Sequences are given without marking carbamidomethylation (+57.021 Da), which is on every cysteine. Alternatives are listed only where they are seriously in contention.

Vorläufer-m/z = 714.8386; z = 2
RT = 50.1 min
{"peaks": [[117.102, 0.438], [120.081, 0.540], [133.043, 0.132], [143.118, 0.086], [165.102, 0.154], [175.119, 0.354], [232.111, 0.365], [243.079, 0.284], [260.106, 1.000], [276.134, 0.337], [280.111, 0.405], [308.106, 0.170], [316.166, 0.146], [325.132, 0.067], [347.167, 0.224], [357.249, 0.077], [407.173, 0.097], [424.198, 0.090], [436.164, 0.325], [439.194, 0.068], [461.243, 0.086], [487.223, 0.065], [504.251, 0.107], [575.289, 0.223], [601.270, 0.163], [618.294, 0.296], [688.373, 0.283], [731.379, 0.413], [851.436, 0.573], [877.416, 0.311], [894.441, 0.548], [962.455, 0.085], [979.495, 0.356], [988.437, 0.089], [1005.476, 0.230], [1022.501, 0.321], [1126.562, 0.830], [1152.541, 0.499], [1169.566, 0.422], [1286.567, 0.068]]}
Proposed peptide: VCFQYLNR[Deamidated]GDR
ID confidence: firm, 99%
Mods: citrullination on R8 | Calculated monoisotopic mass: 1427.6616 Da | Share of listed intensity explained: 65% | Protein match: Protein-arginine deiminase type-2 (PADI2, Q9Y2J8) | Protein positions: 337-347 | Taxon: Homo sapiens | Order taken from the database: V1-C2, G9-D10
Labelled peaks: 120.081 (Imm-F) | 133.043 (Imm-C(cam)) | 175.119 (y1+) | 232.111 (a2+) | 260.106 (b2+) | 276.134 (internal FQ) | 280.111 (internal CF-CO) | 308.106 (internal CF) | 347.167 (y3+) | 407.173 (b3+) | 436.164 (internal CFQ) | 439.194 (internal FQY) | 487.223 (y4-NH3+) | 504.251 (y4+) | 601.270 (y5-NH3+) | 618.294 (y5+) | 731.379 (y6+) | 877.416 (y7-NH3+) | 894.441 (y7+) | 1005.476 (y8-NH3+) | 1022.501 (y8+) | 1152.541 (y9-NH3+) | 1169.566 (y9+)

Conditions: Species sampled: Homo sapiens. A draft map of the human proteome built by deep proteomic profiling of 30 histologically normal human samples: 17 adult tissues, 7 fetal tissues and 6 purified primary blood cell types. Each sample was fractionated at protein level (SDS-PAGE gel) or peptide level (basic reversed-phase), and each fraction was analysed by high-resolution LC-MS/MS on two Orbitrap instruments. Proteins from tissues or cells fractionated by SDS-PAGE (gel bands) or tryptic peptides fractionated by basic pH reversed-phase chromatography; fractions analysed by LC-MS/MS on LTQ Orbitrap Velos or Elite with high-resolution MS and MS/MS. Experimental condition: clinical group: histologically normal; time: adult; material: spinal cord; extract: basic reversed-phase peptide fractionation; method: basic reversed-phase fractionation, LTQ Orbitrap Elite; fraction: 14. Enzyme used for proteolysis: trypsin. MS/MS fragmentation: HCD.